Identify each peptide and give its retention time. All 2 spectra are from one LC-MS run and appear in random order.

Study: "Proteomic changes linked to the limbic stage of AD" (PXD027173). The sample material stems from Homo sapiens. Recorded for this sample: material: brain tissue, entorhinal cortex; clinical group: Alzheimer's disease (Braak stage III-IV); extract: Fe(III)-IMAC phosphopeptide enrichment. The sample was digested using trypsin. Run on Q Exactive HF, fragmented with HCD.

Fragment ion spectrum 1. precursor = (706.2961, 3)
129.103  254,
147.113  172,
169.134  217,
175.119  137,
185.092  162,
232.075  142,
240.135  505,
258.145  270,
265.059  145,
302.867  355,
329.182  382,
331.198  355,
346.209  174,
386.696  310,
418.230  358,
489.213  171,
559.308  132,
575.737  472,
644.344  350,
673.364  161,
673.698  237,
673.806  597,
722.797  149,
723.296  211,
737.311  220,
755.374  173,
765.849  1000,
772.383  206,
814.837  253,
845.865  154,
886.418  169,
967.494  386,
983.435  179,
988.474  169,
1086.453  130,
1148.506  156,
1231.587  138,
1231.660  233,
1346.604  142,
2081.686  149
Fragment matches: 147.113 y1, 331.198 y3, 418.230 y4, 772.383 y7, 386.696 y7²⁺, 1086.453 y9, 722.797 y12²⁺, 814.837 y14²⁺, 258.145 b3, 329.182 b4, 489.213 b5, 129.103 y1-H2O, 988.474 y9-H3PO4, 1148.506 y10-H3PO4, 1346.604 y12-H3PO4, 673.806 y12-H3PO4²⁺, 765.849 y14-H3PO4²⁺, 845.865 y15-H3PO4²⁺, 240.135 b3-H2O, 185.092 PS internal, 232.075 AC[Carbamidomethyl] internal, 265.059 S[Phospho]P internal, 723.296 y12²⁺ M+1
Proposed sequence: GSLAC[Carbamidomethyl]PSPTC[Carbamidomethyl]FS[Phospho]PQESPSK (confident)
Eluted at 86.8 min

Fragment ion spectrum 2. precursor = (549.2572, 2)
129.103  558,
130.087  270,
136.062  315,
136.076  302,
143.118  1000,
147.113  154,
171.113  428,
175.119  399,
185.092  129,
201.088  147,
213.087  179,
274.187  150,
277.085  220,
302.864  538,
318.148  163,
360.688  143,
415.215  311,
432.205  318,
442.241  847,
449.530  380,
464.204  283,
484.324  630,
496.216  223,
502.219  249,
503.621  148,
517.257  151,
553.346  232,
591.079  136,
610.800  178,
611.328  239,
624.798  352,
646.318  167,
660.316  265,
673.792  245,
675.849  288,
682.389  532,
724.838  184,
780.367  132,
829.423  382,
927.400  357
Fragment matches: 175.119 y1, 274.187 y2, 484.324 y4, 780.367 y6, 927.400 y7, 464.204 y7²⁺, 171.113 b2, 318.148 b3, 553.346 y5-H3PO4, 682.389 y6-H3PO4, 829.423 y7-H3PO4, 415.215 y7-H3PO4²⁺, 432.205 y7-CH4SO²⁺, 143.118 a2, 517.257 prec-CH4SO²⁺, 277.085 M[Oxidation]E internal
Proposed sequence: GIM[Oxidation]ES[Phospho]PIVR (confident)
Eluted at 73.3 min